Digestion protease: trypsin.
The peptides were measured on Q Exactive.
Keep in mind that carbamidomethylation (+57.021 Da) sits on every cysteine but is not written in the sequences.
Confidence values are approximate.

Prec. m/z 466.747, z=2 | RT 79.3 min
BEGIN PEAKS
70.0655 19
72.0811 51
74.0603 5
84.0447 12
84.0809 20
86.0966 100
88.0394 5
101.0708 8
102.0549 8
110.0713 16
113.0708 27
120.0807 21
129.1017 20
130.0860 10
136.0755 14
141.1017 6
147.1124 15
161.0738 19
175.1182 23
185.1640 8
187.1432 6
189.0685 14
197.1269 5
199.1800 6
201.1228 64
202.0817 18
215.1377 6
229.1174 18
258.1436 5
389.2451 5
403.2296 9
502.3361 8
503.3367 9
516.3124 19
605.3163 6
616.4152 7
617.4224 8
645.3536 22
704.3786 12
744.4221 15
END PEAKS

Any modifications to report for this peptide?
None.

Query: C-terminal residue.
Arginine (R)

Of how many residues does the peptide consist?
A total of 8 residues.

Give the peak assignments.
86.0966 [L/I immonium]; 201.1228 [int(VE-CO)]; 72.0811 [V immonium]; 175.1182 [y1]; 645.3536 [y5]; 161.0738 [a2]; 516.3124 [y4]; 229.1174 [int(VE)]; 744.4221 [y6]; 189.0685 [b2]; 84.0447 [E-H2O immonium]; 403.2296 [y3]; 102.0549 [E immonium]; 88.0394 [D immonium]

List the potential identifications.
GMVEILDR (near certain, 99%)

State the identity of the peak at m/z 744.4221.
The peak at m/z 744.4221 belongs to y6, i.e. the last 6 residues (VEILDR), charge 1+.

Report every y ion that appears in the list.
y1, y3, y4, y5 and y6.

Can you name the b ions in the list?
b2.